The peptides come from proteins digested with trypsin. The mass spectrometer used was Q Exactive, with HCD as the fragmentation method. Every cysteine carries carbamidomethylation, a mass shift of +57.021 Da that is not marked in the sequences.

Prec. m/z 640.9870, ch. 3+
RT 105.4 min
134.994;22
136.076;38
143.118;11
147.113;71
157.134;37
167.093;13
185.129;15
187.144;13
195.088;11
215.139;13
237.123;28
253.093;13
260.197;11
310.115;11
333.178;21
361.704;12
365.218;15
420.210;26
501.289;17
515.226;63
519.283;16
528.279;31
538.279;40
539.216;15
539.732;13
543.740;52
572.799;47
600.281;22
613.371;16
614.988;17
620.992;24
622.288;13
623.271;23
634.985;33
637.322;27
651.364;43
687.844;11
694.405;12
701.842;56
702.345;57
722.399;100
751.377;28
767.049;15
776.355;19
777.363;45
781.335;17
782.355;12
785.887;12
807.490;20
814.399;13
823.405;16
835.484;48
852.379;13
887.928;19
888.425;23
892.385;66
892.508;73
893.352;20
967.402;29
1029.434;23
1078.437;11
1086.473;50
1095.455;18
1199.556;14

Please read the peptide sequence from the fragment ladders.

The precursor ion at m/z 640.9870 carries charge 3+, so its neutral mass is 1919.939 Da.

Take water plus a proton (19.018) as the start and read the y series from the C-terminus:
y1 147.113: +128.095 = K
y? 333.178: +186.065 = a gap (could be W, or A + D, or E + G, in either order)
y? 420.210: +87.032 = S
y? 519.283: +99.073 = V
y? 777.363: +258.080 = a mass that would fit E + E
y? 892.385: +115.022 = D
y? 1086.473: +194.088 = a gap (could be G + H, or P + P, in either order)
y? 1199.556: +113.083 = L/I
From the last y ion up to MH+: 721.39 = unidentified residues

b ions in order from the N-terminus, measured from a proton (1.007):
b? 538.279: +537.272 = unidentified residues
b? 651.364: +113.085 = L/I
b? 722.399: +71.035 = A
b? 835.484: +113.085 = L/I
b? 892.508: +57.024 = G

Between the cleavages of b 892.508 and y 892.385, by the precursor mass: 137.06 = H

Combined: <537.272>LALGHD<258.080>VS<186.065>K. These steps give only the mass of each gap. L stands for leucine or isoleucine, which have the same mass.

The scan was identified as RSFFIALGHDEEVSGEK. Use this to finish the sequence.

537.272 Da is RSFF, whose residues add up to 537.270.
258.080 Da is EE, whose residues add up to 258.085.
186.065 Da is GE, whose residues add up to 186.064.
Whole peptide: calculated 1919.938 Da, measured 1919.939.

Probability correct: 99%
Fragment ions: 722.399: b6 | 892.508: b8 | 147.113: y1 | 892.385: y8 | 515.226: y9(2+) | 702.345: b12(2+) M+1 | 701.842: b12(2+) | 543.740: y10(2+) | 1086.473: y10 | 835.484: b7 | 572.799: b10(2+) | 777.363: y7 | 651.364: b5 | 538.279: b4 | 157.134: internal IA-CO | 634.985: precursor-H2O(3+) | 751.377: b13(2+) | 637.322: b11(2+) | 420.210: y4 | 888.425: b16(2+) M+1 | 600.281: y11(2+) | 333.178: y3 | 807.490: a7 | 887.928: b16(2+) | 519.283: y5 | 823.405: b15(2+) | 185.129: internal IA | 1199.556: y11 | 167.093: y3(2+) | 253.093: internal HD | 814.399: b15-H2O(2+) | 785.887: b14-H2O(2+) | 694.405: a6 | 361.704: b6(2+) | 310.115: internal GHD | 195.088: internal GH